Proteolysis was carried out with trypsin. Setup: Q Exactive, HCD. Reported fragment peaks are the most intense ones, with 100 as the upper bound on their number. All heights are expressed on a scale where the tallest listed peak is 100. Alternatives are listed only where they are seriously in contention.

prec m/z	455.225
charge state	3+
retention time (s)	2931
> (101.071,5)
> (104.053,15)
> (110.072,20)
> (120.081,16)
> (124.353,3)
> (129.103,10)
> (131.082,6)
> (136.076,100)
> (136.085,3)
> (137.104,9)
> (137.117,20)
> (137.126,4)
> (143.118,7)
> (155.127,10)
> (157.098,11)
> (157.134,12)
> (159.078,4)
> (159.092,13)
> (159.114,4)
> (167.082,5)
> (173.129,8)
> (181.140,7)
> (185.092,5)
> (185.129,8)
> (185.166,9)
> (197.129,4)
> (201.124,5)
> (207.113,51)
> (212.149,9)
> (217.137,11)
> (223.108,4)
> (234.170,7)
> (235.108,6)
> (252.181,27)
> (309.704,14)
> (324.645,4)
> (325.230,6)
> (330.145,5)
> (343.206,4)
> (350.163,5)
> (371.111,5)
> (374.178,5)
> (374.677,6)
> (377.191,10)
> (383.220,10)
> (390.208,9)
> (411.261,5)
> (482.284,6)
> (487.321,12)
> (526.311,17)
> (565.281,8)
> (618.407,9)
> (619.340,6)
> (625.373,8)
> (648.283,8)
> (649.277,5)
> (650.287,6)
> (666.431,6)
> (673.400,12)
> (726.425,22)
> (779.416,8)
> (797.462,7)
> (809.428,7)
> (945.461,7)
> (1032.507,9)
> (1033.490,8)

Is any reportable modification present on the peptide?
Yes. Modification(s): a heavy SILAC label on K11.

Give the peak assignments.
104.053,immonium M
110.072,immonium H
136.076,immonium Y
137.117,y1-H2O
155.127,y1
207.113,a2
234.170,y2-H2O
235.108,b2
252.181,y2
377.191,y9+++
383.220,y3
482.284,y4
565.281,y9++
619.340,y5
945.461,y7
1032.507,y8

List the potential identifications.
YAPSYYHVMPK(+8) [very strong, 99%]